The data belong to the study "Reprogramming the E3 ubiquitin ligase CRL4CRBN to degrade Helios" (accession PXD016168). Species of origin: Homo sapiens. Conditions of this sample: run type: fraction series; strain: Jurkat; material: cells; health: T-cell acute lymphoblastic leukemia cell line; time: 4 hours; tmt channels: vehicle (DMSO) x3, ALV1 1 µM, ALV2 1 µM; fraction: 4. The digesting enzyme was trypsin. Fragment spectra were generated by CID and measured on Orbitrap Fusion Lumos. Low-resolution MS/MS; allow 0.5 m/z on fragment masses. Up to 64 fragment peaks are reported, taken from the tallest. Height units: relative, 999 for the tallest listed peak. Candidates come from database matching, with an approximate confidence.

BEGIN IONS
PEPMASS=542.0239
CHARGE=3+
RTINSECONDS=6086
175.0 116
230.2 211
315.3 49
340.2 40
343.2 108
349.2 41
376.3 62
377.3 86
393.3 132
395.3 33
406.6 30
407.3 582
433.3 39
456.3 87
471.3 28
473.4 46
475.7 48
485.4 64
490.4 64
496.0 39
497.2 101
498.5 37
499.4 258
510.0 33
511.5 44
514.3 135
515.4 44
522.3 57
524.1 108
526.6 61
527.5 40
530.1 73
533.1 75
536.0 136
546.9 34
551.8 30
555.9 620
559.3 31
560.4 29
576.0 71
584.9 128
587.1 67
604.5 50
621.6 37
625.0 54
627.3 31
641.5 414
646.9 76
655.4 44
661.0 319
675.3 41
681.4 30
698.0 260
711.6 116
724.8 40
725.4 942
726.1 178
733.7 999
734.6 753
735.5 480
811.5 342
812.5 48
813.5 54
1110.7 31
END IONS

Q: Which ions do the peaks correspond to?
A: 175.0 y1 +R; 514.3 y4 +PLE; 627.3 y5 +I; 811.5 y7 +PS; 584.9 y8^2+ +K(tmt); 641.5 y9^2+ +L; 343.2 b1 +(tmt)-I; 456.3 b2 +L; 813.5 b3 +K(tmt); 407.3 b3^2+; 499.4 b5^2+ +PS; 1110.7 b6 +I; 555.9 b6^2+; 604.5 b7^2+ +P; 661.0 b8^2+ +L; 725.4 b9^2+ +E; 497.2 y4-NH3; 546.9 b6-H2O^2+; 315.3 a1; 536.0 parent-H2O^3+; 515.4 y4 isotope; 812.5 y7 isotope

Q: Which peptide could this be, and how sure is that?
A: (tmt)-ILK(tmt)PSIPLER (confidence 99%)

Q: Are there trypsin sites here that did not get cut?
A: None present.